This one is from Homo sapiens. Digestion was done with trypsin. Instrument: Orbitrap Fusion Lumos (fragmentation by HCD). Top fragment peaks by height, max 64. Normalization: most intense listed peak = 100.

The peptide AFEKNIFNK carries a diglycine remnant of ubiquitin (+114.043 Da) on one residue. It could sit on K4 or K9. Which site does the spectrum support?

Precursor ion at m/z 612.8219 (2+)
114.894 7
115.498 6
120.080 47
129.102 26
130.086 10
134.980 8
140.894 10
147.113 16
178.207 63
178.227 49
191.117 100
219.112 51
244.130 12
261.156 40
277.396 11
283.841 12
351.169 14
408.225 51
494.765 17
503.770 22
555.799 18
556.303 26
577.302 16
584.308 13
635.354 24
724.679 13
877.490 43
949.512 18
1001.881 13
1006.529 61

The ion evidence from y1 at 147.113 and y3 at 408.225 matches a modified K4 and not a modification on K9. The position is K4, as in AFEK[GG]NIFNK.

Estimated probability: 99%
Peak identities: 191.117 [a2] | 1006.529 [y7] | 408.225 [y3] | 219.112 [b2] | 120.080 [immonium F] | 877.490 [y6] | 261.156 [y2] | 129.102 [y1-H2O] | 635.354 [y5] | 503.770 [y7²⁺] | 494.765 [y7-H2O²⁺] | 147.113 [y1] | 577.302 [y8²⁺] | 244.130 [y2-NH3] | 130.086 [y1-NH3]